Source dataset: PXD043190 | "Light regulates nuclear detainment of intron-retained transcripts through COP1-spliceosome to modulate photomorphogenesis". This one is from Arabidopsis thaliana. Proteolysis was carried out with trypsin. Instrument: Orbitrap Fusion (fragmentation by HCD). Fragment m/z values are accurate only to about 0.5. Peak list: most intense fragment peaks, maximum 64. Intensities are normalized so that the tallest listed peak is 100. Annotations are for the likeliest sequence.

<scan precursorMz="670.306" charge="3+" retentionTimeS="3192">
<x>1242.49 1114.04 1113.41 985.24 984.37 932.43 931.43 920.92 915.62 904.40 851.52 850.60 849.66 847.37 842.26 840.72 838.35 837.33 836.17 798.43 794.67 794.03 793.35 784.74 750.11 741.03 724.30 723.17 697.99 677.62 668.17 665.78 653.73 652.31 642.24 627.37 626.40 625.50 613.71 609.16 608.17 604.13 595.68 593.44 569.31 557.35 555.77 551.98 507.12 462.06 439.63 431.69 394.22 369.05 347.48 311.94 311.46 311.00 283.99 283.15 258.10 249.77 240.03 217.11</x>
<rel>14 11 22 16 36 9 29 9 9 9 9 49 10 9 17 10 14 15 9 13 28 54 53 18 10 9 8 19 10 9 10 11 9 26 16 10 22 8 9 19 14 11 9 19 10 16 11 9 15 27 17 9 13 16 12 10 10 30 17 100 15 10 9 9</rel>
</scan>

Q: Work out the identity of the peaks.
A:
a2	283.15
b2	311.00
y5	608.17
y6	723.17
y6 13C	724.30
y12²⁺ or b6-H2O	750.11
y13²⁺	793.35
y7	837.33
y14²⁺	849.66
y15²⁺	931.43
y8	984.37
y8 13C	985.24

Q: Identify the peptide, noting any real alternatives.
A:
* FYLSEQEKFNDFGNDR (prob. 0.99)